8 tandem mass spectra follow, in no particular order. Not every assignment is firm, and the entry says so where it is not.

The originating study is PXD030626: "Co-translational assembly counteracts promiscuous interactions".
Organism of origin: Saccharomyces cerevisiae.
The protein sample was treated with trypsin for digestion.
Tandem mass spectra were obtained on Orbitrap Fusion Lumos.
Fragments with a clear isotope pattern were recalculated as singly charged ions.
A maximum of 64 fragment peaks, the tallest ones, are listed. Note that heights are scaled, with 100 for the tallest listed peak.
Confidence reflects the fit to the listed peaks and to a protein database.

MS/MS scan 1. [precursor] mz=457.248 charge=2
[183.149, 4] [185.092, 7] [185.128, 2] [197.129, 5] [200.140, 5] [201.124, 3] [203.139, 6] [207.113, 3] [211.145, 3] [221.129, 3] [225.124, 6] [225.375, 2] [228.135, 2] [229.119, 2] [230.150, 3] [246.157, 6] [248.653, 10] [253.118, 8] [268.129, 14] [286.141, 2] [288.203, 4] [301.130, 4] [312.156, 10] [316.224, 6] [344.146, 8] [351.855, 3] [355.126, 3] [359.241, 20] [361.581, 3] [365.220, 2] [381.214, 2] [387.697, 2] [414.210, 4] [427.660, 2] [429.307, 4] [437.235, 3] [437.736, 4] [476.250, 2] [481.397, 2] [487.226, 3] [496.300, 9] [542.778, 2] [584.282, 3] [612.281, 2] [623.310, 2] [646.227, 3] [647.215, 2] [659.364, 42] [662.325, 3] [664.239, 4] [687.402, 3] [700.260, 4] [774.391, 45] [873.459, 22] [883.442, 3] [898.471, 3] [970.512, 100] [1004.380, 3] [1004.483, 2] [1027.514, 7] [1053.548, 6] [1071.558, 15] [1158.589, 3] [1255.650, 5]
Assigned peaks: nothing assigned
ID: no peptide assigned

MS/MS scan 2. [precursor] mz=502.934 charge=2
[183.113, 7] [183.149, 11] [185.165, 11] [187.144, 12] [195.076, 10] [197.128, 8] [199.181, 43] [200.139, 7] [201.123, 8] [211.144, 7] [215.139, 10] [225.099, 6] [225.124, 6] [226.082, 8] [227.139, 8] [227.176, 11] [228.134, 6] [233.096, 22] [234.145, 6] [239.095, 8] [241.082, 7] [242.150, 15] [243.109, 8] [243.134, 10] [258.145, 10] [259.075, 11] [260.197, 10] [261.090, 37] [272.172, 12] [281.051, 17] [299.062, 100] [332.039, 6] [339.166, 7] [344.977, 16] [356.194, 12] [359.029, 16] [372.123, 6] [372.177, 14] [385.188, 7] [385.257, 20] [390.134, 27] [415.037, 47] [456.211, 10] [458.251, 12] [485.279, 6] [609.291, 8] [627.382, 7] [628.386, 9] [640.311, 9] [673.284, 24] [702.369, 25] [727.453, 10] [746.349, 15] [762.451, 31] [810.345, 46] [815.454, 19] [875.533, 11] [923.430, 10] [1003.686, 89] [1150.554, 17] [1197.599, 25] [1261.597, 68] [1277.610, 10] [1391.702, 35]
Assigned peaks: nothing assigned
ID: unknown

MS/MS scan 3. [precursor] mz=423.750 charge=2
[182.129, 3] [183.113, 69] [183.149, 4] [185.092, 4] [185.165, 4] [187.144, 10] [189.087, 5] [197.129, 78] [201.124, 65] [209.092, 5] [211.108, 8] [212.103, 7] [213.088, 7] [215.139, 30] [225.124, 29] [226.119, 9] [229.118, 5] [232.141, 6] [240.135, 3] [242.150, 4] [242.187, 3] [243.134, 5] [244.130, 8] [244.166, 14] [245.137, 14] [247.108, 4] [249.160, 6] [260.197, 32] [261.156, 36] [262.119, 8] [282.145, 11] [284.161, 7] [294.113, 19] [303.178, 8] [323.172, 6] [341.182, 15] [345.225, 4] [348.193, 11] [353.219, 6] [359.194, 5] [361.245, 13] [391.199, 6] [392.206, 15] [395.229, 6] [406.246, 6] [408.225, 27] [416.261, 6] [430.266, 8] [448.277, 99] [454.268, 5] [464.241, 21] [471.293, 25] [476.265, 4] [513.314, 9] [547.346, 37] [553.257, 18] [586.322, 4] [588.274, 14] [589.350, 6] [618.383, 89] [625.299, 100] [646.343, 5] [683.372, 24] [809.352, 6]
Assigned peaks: y2 at 260.197, y3 at 361.245, y4 at 448.277, y5 at 547.346, y6 at 618.383, b2 at 229.118, y2-H2O at 242.187, y4-H2O at 430.266, b2-H2O at 211.108, b3-H2O at 282.145, a2 at 201.124, internal AVST at 359.194
ID: EVAVSTLK 90%
Backbone bonds with an ion: 5 of 7
Source protein: Periodic tryptophan protein 2 (PWP2, P25635)
Protein positions: 529-536

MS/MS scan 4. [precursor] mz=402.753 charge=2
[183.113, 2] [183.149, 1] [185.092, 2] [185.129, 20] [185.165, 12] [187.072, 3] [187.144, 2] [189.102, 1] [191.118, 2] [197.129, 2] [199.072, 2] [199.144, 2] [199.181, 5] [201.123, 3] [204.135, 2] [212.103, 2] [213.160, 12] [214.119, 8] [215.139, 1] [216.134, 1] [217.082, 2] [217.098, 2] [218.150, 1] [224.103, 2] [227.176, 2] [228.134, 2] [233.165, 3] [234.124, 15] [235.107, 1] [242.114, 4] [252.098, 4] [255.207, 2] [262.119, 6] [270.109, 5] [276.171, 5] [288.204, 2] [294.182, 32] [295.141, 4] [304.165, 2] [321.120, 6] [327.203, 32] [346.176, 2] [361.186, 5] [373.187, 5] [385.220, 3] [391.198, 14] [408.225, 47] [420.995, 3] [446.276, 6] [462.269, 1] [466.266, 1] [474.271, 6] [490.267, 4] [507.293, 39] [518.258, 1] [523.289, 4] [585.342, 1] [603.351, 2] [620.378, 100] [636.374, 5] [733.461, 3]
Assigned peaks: y2 at 294.182, y3 at 408.225, y4 at 507.293, y5 at 620.378, y6 at 733.461, b2 at 185.129, y2-H2O at 276.171, y3-NH3 at 391.198, y4-NH3 at 490.267, y5-NH3 at 603.351, internal LV-CO at 185.165, internal IL-CO at 199.181, internal LV at 213.160, internal VN at 214.119, internal IL at 227.176, internal NF-CO at 234.124, internal NF at 262.119, internal LVN at 327.203, internal VNF at 361.186, internal LVNF at 474.271
ID: AILVNFK 90%
Backbone bonds with an ion: 5 of 6
Source protein: Periodic tryptophan protein 2 (PWP2, P25635)
Protein positions: 79-85

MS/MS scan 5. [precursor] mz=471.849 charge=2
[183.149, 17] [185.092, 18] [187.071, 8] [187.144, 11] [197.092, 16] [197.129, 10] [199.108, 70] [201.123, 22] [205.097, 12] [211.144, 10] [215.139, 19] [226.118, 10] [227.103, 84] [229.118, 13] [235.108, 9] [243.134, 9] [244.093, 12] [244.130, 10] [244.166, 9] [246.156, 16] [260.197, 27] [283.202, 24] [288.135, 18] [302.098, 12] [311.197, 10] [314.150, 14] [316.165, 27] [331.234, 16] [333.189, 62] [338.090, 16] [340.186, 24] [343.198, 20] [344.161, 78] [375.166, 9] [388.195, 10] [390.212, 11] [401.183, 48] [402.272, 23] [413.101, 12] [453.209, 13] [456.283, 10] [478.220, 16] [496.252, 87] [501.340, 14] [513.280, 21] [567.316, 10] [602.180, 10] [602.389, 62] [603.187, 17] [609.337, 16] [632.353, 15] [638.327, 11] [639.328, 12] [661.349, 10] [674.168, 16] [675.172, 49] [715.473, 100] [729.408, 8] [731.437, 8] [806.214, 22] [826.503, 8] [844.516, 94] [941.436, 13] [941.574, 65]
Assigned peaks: nothing assigned
ID: not identified

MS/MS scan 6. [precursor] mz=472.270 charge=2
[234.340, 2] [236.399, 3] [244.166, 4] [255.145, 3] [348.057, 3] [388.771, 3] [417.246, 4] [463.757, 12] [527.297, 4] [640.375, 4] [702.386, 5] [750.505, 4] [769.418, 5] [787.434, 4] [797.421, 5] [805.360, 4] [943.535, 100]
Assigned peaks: y3 at 417.246, y6 at 787.434, b4 at 527.297, b5 at 640.375, b6 at 769.418, b4-H2O(2+) at 255.145, prec-NH3(2+) at 463.757, prec at 943.535
ID: RIQELER 90%
Backbone bonds with an ion: 4 of 6
Source protein: Seventh homolog of septin 1 (SHS1, Q07657)
Protein positions: 493-499

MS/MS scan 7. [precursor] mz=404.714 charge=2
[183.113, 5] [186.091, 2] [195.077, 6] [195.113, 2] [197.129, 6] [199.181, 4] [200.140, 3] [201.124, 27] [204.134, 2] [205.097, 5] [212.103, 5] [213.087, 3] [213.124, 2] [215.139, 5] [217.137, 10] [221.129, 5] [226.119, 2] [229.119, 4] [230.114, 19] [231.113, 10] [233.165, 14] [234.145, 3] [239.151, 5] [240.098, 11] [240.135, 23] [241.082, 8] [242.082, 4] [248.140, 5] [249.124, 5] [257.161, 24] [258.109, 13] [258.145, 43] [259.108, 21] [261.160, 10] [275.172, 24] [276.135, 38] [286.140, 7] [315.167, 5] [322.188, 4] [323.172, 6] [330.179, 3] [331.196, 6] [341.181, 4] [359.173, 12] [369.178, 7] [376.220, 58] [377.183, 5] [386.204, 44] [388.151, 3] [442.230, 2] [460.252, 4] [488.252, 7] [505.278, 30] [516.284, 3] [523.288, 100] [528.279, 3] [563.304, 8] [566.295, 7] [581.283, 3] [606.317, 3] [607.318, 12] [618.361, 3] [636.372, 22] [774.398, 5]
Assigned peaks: y2 at 275.172, y3 at 376.220, y4 at 523.288, y5 at 636.372, b3 at 286.140, y2-H2O at 257.161, y4-H2O at 505.278, y5-H2O at 618.361, a3 at 258.145, internal FTQ-H2O at 359.173, internal FTQ at 377.183
ID: GDIFTQK 80%

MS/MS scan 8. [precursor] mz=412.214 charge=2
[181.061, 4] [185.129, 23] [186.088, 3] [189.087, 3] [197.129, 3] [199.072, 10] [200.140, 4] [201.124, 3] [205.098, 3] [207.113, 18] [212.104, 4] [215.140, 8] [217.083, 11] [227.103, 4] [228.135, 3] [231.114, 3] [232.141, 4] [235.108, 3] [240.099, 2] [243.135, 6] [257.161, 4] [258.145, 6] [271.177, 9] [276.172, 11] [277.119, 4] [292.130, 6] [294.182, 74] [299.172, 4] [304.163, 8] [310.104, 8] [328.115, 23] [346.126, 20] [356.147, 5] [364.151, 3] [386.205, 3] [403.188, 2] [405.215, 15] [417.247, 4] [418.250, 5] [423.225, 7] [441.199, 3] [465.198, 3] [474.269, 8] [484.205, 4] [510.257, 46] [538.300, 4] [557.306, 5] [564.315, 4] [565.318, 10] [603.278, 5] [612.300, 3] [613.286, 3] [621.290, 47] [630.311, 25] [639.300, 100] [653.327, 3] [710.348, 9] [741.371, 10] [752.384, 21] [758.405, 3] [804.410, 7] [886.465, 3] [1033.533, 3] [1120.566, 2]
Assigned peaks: y2 at 294.182, y3 at 423.225, y4 at 510.257, y5 at 639.300, y6 at 752.384, b2 at 185.129, y2-H2O at 276.172, y3-H2O at 405.215, y5-H2O at 621.290, internal ES-CO at 189.087, internal ES-H2O at 199.072, internal LE-CO at 215.140, internal ES at 217.083, internal LE at 243.135, internal EF at 277.119, internal ESE-H2O at 328.115, internal ESE at 346.126, internal SEF at 364.151
ID: ALESEFK 90%
Backbone bonds with an ion: 5 of 6
Source protein: Serine hydroxymethyltransferase, cytosolic (SHM2, P37291)
Protein positions: 328-334